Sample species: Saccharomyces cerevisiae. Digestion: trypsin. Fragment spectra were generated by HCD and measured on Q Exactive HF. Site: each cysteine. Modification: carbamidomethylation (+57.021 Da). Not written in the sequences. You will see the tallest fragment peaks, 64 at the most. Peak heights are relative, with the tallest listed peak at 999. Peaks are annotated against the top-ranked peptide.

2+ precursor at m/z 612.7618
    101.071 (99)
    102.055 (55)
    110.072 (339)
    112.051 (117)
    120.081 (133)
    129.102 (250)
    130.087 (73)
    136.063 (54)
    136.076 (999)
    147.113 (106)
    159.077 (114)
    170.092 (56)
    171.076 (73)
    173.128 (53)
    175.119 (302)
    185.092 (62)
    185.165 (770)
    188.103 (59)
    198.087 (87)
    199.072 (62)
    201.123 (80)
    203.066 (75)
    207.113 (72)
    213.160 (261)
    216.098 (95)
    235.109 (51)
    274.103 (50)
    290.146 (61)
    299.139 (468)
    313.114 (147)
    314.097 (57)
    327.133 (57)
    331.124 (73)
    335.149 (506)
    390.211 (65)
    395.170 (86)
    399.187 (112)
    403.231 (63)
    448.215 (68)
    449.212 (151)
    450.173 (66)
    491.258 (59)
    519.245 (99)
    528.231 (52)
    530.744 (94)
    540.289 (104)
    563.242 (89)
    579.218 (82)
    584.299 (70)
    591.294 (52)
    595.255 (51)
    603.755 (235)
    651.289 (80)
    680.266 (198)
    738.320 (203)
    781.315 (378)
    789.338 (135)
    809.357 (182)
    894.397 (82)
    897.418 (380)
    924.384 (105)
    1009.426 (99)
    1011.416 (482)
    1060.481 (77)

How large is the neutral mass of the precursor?
1223.509 Da = 2 × (m/z − 1.00728).

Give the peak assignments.
y2 335.149; y6 781.315; y1 175.119; prec-18^2+ 603.755; y5 680.266; b3-18 313.114; y8 1009.426; a1 101.071; b2 216.098; b2-18 198.087; y4 579.218; y7 894.397; b3 331.124; y3 450.173; b2-17 199.072; a2 188.103; b3-17 314.097; immonium E 102.055; b5-17 528.231

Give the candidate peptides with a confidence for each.
QSDITTEDCR
Certainty: almost certain

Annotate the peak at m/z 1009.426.
At m/z 1009.426 the ion is y8, which denotes the last 8 residues (DITTEDCR), charge 1+.

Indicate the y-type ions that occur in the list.
y1, y2, y3, y4, y5, y6, y7 and y8.